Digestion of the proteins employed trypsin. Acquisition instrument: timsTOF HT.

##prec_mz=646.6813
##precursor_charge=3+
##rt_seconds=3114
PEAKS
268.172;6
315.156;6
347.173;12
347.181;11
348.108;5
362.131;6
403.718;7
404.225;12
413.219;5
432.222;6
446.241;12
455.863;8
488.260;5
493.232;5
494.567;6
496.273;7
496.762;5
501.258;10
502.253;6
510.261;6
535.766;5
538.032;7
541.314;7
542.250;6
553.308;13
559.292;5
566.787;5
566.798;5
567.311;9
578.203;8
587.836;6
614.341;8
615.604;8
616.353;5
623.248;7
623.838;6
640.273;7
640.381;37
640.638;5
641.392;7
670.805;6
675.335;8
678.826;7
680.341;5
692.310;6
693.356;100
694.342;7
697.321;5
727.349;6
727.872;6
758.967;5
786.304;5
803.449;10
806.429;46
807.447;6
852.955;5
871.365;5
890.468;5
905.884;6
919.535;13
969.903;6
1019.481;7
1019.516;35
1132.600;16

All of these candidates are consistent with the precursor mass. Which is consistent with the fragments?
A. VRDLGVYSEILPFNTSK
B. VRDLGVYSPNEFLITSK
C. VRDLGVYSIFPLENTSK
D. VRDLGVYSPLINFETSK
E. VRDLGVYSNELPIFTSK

Best fit: A
Match counts for b and y ions: 15 for A, 6 for B, 6 for C, 6 for D and 6 for E.

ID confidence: almost certain, 99%
Peak annotations:
ion	m/z
y6++	347.18
y7++	403.72
internal-YSEI	493.23
b9-H2O++	501.26
b9++	510.26
b5	541.31
y10-H2O++	559.29
b10++	566.80
b11-H2O++	614.34
b6	640.38
y6-H2O	675.34
y6	693.36
y13++	727.87
b7	803.45
y7	806.43
b15++	852.96
b8	890.47
y8	919.54
b9	1019.52
b10	1132.60